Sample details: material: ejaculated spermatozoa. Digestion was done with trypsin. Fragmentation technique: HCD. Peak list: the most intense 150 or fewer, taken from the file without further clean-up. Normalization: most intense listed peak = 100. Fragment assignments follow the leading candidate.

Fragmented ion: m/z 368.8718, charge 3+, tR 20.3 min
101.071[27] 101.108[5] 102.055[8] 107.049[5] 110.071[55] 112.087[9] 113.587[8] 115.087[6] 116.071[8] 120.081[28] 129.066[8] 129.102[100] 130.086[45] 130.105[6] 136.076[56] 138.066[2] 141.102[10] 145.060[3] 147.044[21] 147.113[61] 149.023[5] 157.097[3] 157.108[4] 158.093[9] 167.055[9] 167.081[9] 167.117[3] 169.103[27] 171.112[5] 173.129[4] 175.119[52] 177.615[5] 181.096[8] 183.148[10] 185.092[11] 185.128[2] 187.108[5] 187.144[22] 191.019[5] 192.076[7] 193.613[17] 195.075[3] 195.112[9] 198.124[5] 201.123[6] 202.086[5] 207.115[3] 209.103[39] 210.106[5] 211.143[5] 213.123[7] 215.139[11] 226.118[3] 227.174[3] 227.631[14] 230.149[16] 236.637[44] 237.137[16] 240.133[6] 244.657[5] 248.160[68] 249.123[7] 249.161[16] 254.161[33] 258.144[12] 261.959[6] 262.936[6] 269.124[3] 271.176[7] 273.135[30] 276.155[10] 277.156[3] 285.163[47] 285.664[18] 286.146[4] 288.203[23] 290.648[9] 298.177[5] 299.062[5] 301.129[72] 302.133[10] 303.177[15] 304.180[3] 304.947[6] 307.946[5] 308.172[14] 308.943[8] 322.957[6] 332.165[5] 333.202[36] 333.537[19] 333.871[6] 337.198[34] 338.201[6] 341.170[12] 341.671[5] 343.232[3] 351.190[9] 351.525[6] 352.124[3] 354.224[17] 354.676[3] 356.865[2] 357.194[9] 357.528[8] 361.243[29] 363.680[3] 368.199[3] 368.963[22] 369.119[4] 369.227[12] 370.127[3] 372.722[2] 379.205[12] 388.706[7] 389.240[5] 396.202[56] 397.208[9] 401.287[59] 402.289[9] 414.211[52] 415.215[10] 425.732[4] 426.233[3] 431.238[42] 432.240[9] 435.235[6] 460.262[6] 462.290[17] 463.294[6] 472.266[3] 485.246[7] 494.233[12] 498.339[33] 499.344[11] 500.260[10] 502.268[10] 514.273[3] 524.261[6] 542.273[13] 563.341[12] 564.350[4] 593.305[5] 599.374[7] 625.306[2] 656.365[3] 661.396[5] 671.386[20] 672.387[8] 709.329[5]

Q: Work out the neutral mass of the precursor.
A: Mass (neutral) 1103.594 Da, computed as (m/z − 1.00728) × 3.

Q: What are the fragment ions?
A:
ion	m/z
y1 +K	147.11
y2 +T	248.16
y3 +I	361.24
y4 +T	462.29
y5 +T	563.34
b2 +HY	301.13
b3 +L	414.21
b4 +Q	542.27
y1-H2O	129.10
y1-NH3	130.09
y2-H2O	230.15
y2-NH3++	116.07
y3-H2O	343.23
y6-H2O++	337.20
b3-H2O	396.20
b4-H2O	524.26
b5-H2O	625.31
b6-H2O++	363.68
a2	273.14
a4	514.27
immonium Q	101.07
immonium K	101.11
immonium H	110.07
immonium Y	136.08
y1-H2O isotope	130.11
y2 isotope	249.16
b2 isotope	302.13
b3-H2O isotope	397.21
b3 isotope	415.22
y4 isotope	463.29

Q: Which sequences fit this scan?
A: HYLQTTITK
P(correct): 0.99

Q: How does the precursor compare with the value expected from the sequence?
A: A theoretical m/z of 368.8731 puts the error at -3.6 ppm.

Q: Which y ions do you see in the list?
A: y1, y2, y3, y4 and y5.

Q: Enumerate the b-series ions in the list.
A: b2, b3 and b4.

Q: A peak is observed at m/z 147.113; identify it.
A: Ion: y1. m/z: 147.113. Corresponds to the last residue (K), charge 1+.